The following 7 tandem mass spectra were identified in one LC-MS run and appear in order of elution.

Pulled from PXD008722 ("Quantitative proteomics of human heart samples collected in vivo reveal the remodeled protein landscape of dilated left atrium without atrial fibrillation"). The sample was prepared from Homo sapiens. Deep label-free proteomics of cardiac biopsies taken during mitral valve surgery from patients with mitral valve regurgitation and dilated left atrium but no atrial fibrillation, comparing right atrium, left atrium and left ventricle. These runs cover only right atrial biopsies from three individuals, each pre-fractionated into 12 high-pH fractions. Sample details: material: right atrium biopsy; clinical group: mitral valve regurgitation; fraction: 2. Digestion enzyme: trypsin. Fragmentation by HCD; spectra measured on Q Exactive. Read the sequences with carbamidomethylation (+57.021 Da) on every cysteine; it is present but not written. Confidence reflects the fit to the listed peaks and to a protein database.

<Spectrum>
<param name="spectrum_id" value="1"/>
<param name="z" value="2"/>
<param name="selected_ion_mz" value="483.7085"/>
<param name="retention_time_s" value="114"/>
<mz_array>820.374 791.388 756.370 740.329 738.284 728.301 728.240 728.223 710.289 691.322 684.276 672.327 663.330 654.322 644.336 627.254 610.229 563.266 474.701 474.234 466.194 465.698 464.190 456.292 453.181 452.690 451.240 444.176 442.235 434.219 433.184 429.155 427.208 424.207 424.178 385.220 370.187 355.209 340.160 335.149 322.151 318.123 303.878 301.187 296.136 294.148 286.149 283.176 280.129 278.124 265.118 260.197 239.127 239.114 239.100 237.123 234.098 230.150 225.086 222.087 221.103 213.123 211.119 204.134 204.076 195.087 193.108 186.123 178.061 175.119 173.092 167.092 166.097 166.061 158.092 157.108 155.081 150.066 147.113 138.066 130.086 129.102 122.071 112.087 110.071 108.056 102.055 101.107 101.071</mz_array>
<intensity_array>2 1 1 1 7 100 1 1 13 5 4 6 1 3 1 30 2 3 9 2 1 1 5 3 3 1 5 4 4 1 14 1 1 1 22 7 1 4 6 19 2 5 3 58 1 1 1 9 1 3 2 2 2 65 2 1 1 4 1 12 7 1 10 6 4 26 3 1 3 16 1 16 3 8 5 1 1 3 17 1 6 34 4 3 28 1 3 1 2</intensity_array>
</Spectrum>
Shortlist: {"THTYECR": "confident"}
Modifications: only the fixed ones
Error: -0.1 ppm
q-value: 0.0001
Order not fixed by the main ion series: none
Peaks accounted for: y1 175.12; y2 335.15; y3 464.19; y4 627.25; y5 728.30; y6^2 433.18; b2 239.11; b3 340.16; y1-H2O 157.11; y1-NH3 158.09; y2-NH3 318.12; y4-NH3 610.23; y5-H2O 710.29; y6-H2O^2 424.18; b2-H2O 221.10; b3-H2O 322.15; a2 211.12; precursor-H2O^2 474.70; TY-CO internal 237.12; TY internal 265.12; immonium E 102.06; immonium H 110.07; immonium R-NH3 112.09

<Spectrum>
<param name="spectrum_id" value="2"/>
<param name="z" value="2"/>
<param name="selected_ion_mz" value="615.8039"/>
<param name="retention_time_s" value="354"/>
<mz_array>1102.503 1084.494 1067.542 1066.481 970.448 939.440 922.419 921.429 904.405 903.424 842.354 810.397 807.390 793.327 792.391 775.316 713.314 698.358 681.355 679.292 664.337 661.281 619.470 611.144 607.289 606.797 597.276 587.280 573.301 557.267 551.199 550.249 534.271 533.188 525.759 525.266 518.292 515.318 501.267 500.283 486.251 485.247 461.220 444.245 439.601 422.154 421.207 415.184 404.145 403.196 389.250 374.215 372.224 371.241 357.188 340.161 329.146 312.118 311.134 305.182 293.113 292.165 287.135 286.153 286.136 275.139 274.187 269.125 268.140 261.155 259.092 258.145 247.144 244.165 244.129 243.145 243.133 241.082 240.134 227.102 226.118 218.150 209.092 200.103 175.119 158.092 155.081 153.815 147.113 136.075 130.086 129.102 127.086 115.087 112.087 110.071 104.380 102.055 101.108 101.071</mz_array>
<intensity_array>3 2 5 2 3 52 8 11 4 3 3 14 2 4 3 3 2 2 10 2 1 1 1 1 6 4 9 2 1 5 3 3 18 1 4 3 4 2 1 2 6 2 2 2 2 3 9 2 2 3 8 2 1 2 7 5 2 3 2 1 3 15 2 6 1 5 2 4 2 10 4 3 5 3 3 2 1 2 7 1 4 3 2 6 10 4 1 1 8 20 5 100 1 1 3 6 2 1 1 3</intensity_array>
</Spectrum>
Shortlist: {"YKEEYEKNK": "confident"}
Modifications: none
Error: +0.3 ppm
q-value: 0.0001
Order not fixed by the main ion series: none
Peaks accounted for: y1 147.11; y2 261.16; y3 389.25; y4 518.29; y5 681.36; y6 810.40; y7 939.44; y8 1067.54; y8^2 534.27; b2 292.17; b3 421.21; b4 550.25; b5 713.31; b6 842.35; b7 970.45; b8 1084.49; y1-H2O 129.10; y1-NH3 130.09; y2-H2O 243.15; y2-NH3 244.13; y3-H2O 371.24; y3-NH3 372.22; y4-H2O 500.28; y4-NH3 501.27; y6-H2O 792.39; y7-H2O 921.43; y7-NH3 922.42; y7-H2O^2 461.22; y8-H2O^2 525.27; y8-NH3^2 525.76; b2-NH3 275.14; b3-H2O 403.20; b8-H2O 1066.48; precursor-H2O^2 606.80; precursor-NH3^2 607.29; KE-H2O internal 240.13; EE-H2O internal 241.08; KE internal 258.15; EE internal 259.09; EY internal 293.11; EEY-H2O internal 404.15; EEY internal 422.15; EEYE internal 551.20; immonium K 101.11; immonium E 102.06; immonium Y 136.08

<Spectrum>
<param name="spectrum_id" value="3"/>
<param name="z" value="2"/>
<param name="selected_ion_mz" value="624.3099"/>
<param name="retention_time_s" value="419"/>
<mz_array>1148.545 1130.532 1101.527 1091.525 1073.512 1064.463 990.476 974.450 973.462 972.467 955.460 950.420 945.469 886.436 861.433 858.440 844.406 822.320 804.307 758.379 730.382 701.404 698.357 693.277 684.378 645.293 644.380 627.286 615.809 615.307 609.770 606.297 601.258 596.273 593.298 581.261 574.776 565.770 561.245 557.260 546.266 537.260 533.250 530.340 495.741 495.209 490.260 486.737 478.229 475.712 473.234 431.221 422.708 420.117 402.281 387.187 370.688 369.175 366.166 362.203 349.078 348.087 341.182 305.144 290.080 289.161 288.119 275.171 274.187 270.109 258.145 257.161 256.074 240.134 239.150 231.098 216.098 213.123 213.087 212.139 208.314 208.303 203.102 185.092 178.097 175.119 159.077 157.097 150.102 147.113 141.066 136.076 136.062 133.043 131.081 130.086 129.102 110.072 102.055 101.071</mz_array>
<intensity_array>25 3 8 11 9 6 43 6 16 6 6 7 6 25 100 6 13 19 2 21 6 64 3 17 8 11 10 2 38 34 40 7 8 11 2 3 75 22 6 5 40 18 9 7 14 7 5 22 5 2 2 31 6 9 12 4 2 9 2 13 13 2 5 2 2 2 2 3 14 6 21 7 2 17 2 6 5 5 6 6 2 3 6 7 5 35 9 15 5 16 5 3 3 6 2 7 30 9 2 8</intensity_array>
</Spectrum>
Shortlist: {"VGTECGNQKVR": "confident"}
Modifications: only the fixed ones
Error: -2.9 ppm
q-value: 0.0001
Order not fixed by the main ion series: none
Peaks accounted for: y1 175.12; y2 274.19; y3 402.28; y4 530.34; y5 644.38; y6 701.40; y7 861.43; y7^2 431.22; y8 990.48; y8^2 495.74; y9 1091.53; y9^2 546.27; y10 1148.55; y10^2 574.78; b2 157.10; b3 258.15; b4 387.19; b10 1073.51; b10^2 537.26; y2-NH3 257.16; y6-NH3 684.38; y7-NH3 844.41; y7-NH3^2 422.71; y8-H2O 972.47; y8-H2O^2 486.74; y10-H2O 1130.53; y10-H2O^2 565.77; b3-H2O 240.13; b4-H2O 369.18; a2 129.10; precursor-H2O^2 615.31; GT-CO internal 131.08; GT-H2O internal 141.07; GT internal 159.08; TE-CO internal 203.10; TE-H2O internal 213.09; TE internal 231.10; GTE-H2O internal 270.11; GTE internal 288.12; EC internal 290.08; immonium Q 101.07; immonium E 102.06; immonium C(cam) 133.04; precursor-H2O^2 iso1 615.81
Probably mixed in: NRDASTLQSQK/2 at m/z 624.32, with y1 147.11; y2 275.17; y3 362.20; y4 490.26; b6 645.29; b7 758.38; b8 886.44; b9 973.46; b10 1101.53

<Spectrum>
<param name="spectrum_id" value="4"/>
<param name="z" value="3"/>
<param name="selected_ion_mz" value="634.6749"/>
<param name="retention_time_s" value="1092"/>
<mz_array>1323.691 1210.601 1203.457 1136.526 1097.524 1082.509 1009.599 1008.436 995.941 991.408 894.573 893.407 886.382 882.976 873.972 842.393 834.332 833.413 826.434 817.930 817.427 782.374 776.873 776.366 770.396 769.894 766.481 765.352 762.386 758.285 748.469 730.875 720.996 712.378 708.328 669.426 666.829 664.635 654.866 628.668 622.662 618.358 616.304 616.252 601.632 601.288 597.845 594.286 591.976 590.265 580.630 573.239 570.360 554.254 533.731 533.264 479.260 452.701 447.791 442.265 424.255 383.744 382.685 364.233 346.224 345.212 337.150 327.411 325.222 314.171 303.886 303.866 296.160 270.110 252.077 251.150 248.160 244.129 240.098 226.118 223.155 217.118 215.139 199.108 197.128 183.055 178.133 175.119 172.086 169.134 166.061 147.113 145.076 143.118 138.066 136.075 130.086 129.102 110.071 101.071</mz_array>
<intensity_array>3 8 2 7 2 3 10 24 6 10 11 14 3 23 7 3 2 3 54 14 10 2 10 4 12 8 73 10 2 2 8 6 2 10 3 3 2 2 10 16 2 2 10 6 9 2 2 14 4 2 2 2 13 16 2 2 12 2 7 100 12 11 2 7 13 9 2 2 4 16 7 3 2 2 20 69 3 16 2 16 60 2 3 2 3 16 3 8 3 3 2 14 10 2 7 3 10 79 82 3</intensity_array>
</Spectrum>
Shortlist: {"HLLDDNGQDKPVKPPTK": "confident"}
Modifications: none
Error: +1.2 ppm
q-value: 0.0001
Order not fixed by the main ion series: none
Peaks accounted for: y1 147.11; y2 248.16; y3 345.21; y4 442.27; y5 570.36; y6 669.43; y7 766.48; y7^2 383.74; y8 894.57; y8^2 447.79; y9 1009.60; y11^2 597.85; y12^2 654.87; y13^2 712.38; y14^2 769.89; y15^2 826.43; y16^2 882.98; b2 251.15; b3 364.23; b4 479.26; b5 594.29; b6 708.33; b7 765.35; b8 893.41; b9 1008.44; b10 1136.53; b12^2 666.83; b13^2 730.88; y1-H2O 129.10; y1-NH3 130.09; y4-H2O 424.26; y7-H2O 748.47; y15-H2O^2 817.43; y16-H2O^2 873.97; b3-H2O 346.22; b9-NH3 991.41; b14-H2O^2 770.40; a2 223.16; precursor-H2O^3 628.67; PV-CO internal 169.13; PV internal 197.13; PT internal 199.11; DK internal 244.13; PPT internal 296.16; KPV internal 325.22; immonium Q 101.07; immonium H 110.07; y15-H2O^2 iso1 817.93

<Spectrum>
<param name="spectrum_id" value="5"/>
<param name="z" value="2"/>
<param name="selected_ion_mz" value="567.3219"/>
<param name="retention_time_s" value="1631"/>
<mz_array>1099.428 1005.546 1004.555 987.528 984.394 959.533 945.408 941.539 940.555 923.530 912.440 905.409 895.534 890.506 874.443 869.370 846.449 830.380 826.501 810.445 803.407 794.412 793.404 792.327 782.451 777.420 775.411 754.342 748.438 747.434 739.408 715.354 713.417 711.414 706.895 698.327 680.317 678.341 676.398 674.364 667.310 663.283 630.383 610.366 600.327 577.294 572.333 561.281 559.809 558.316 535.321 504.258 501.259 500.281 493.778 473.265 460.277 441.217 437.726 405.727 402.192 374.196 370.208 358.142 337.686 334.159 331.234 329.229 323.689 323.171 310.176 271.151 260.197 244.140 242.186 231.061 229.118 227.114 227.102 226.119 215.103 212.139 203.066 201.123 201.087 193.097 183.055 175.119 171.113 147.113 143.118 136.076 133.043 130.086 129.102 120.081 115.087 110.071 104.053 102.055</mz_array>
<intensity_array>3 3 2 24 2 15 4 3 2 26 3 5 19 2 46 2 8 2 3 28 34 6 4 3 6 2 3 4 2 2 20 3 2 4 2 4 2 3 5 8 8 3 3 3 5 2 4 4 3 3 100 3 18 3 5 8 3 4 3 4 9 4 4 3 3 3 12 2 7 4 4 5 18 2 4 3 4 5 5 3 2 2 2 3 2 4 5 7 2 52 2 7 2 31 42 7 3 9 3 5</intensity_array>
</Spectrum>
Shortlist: {"SRLM[+15.9949]GLEALK": "confident"}
Modifications: oxidation on M4
Error: +1.6 ppm
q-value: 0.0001
Order not fixed by the main ion series: S1-R2
Peaks accounted for: y1 147.11; y2 260.20; y3 331.23; y4 460.28; y6 630.38; y7 777.42; y8 890.51; b2 244.14; b4 504.26; b5 561.28; b6 674.36; b6^2 337.69; b7 803.41; b8 874.44; b8^2 437.73; b9 987.53; y1-H2O 129.10; y1-NH3 130.09; y2-H2O 242.19; y7-CH4SO 713.42; y8-CH4SO 826.50; b2-NH3 227.11; b6-CH4SO 610.37; b7-CH4SO 739.41; b8-CH4SO 810.45; b9-CH4SO 923.53; a3 329.23; a7 775.41; a8 846.45; a9 959.53; precursor-CH4SO^2 535.32; precursor-H2O^2 558.32; immonium E 102.06; immonium M 104.05

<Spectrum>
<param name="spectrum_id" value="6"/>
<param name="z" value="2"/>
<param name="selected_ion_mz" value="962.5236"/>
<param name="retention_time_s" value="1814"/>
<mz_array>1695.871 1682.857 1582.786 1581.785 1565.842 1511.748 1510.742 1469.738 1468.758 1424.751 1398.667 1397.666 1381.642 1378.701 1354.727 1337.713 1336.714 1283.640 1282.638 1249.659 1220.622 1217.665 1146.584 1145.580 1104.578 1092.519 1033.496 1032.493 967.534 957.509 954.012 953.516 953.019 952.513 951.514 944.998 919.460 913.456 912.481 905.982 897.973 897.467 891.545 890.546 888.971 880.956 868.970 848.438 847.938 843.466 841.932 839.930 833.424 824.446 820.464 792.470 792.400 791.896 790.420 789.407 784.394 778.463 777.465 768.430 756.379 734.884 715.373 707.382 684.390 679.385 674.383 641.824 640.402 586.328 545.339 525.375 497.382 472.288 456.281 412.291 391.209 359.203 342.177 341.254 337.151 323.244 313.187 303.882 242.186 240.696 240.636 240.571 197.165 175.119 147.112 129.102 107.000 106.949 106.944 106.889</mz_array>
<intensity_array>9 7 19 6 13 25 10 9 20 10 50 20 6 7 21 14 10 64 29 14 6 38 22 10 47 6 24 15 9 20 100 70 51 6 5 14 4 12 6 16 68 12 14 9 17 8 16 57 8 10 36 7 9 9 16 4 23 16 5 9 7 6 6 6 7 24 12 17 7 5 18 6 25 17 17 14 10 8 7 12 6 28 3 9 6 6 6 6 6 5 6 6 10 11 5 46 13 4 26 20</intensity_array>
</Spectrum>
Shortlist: {"IKVDNHLFNKENLPSR": "confident"}
Modifications: none
Error: +0.0 ppm
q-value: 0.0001
Order not fixed by the main ion series: P14-S15
Peaks accounted for: y1 175.12; y3 359.20; y4 472.29; y5 586.33; y6 715.37; y7 843.47; y8 957.51; y9 1104.58; y10 1217.67; y11 1354.73; y12 1468.76; y12^2 734.88; y13^2 792.40; y14 1682.86; y14^2 841.93; y15^2 905.98; b2 242.19; b3 341.25; b4 456.28; b6 707.38; b7 820.46; b8 967.53; b13 1565.84; y3-NH3 342.18; y11-H2O 1336.71; y14-NH3^2 833.42; y15-NH3^2 897.47; b3-H2O 323.24; a6 679.39; a7 792.47; precursor-H2O^2 953.52; precursor-NH3^2 954.01; y11-H2O iso1 1337.71

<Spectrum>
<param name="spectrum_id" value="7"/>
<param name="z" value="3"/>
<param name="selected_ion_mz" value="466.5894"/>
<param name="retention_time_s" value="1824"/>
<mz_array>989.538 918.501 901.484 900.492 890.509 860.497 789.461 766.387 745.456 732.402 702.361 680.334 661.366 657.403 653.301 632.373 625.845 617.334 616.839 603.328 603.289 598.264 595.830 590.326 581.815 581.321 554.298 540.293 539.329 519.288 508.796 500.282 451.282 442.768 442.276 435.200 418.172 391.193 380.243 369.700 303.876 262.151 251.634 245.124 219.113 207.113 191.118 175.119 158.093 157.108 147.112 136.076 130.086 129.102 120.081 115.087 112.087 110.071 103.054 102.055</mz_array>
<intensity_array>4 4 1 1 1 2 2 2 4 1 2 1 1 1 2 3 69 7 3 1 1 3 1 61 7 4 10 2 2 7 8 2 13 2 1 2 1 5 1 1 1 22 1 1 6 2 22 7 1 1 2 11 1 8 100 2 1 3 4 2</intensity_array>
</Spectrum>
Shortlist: {"FAYDRLIKESR": "confident"}
Modifications: none
Error: +0.1 ppm
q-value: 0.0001
Order not fixed by the main ion series: none
Peaks accounted for: y1 175.12; y2 262.15; y3 391.19; y4 519.29; y5 632.37; y6 745.46; y7^2 451.28; y8^2 508.80; y9^2 590.33; y10^2 625.85; b2 219.11; b5 653.30; b6 766.39; y1-H2O 157.11; y1-NH3 158.09; y2-NH3 245.12; y4-NH3^2 251.63; y7-H2O^2 442.28; y7-NH3^2 442.77; y8-NH3^2 500.28; y9-H2O^2 581.32; y9-NH3^2 581.82; y10-H2O^2 616.84; y10-NH3^2 617.33; a2 191.12; YDR internal 435.20; immonium E 102.06; immonium R-NH3 112.09; immonium F 120.08; immonium Y 136.08